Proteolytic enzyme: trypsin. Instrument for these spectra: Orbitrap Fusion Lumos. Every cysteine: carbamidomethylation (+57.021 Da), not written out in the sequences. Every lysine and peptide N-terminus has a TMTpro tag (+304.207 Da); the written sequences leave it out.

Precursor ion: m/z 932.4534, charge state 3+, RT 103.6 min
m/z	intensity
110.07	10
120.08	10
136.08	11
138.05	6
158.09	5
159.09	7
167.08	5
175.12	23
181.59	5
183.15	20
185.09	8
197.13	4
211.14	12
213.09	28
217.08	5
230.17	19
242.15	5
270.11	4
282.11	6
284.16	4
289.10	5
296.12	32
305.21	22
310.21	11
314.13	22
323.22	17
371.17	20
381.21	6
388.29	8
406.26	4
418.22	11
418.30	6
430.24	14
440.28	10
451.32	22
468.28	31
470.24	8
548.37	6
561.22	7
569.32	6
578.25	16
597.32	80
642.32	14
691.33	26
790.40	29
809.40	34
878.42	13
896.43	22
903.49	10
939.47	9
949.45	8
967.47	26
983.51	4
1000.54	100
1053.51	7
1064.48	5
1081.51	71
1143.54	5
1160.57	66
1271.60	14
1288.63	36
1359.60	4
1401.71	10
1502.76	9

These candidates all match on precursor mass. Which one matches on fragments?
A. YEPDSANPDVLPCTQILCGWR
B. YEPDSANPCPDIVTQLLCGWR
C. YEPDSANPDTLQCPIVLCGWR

Result: C, YEPDSANPDTLQCPIVLCGWR. b and y ions matched to peaks: 11 for A, 10 for B and 17 for C.

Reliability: very strong, 99%
Labelled peaks: 136.08 imm. Y | 158.09 y1-NH3 | 159.09 imm. W | 175.12 y1 | 183.15 internal PI-CO | 185.09 internal PD-CO | 211.14 internal PI | 213.09 internal PD | 217.08 internal DT | 242.15 internal LQ | 289.10 internal QC | 296.12 internal PDT-H2O | 305.21 tag ion | 310.21 internal PIV | 314.13 internal PDT | 371.17 internal CPI | 418.22 y3 | 440.28 a1 | 468.28 b1 | 470.24 internal CPIV | 561.22 y4-NH3 | 569.32 a2 | 578.25 y4 | 597.32 b2 | 691.33 y5 | 790.40 y6 | 809.40 b4 | 878.42 b5-H2O | 896.43 b5 | 903.49 y7 | 939.47 a6 | 949.45 b6-H2O | 967.47 b6 | 983.51 y8-NH3 | 1000.54 y8 | 1053.51 a7 | 1064.48 b7-NH3 | 1081.51 b7 | 1143.54 y9-NH3 | 1160.57 y9 | 1271.60 y10-NH3 | 1288.63 y10 | 1401.71 y11 | 1502.76 y12